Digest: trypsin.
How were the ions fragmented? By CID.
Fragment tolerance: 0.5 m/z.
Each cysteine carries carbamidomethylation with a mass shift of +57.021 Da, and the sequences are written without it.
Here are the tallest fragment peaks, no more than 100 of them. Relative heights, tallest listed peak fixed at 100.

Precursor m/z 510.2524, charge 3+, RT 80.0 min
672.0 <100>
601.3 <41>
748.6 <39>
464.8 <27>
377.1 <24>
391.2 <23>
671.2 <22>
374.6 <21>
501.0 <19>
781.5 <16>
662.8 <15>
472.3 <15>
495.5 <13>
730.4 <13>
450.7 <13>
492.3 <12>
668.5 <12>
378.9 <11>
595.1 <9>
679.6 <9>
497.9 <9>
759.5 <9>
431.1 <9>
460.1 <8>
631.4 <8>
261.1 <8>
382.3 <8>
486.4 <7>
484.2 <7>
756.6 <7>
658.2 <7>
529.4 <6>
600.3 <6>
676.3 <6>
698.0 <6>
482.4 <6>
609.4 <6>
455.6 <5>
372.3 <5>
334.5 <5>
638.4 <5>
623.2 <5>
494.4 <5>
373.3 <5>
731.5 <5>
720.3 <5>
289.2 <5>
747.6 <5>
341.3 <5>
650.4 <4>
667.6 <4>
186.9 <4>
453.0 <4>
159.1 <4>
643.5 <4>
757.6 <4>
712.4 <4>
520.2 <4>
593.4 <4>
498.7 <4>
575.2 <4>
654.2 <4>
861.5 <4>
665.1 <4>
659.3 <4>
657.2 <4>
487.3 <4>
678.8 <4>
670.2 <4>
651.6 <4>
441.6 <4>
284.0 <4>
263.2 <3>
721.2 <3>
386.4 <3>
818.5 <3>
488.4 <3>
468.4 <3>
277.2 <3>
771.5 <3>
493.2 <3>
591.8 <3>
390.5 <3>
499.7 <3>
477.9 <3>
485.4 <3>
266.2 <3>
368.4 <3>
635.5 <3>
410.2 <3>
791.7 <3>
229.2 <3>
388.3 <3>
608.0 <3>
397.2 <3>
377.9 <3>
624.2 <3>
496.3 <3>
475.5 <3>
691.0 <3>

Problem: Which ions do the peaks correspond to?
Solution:
341.3  y3+
472.3  y4+
601.3  y5+
748.6  y6+
374.6  y6++
861.5  y7+
672.0  y11++
668.5  b6+
781.5  b7+
391.2  b7++
464.8  b8++
595.1  b10++
730.4  y6-H2O+
731.5  y6-H2O+ iso1

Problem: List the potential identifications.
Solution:
1. DAGR[Label:13C(6)15N(4)]EELFEMSVK[Label:13C(6)15N(2)] 99%

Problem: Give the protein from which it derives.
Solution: Citrate synthase (citZ, A0A0H3K8Z0), residues 281 to 293.

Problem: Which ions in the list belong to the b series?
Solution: b6, b7, b8 and b10.

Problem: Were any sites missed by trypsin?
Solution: Zero.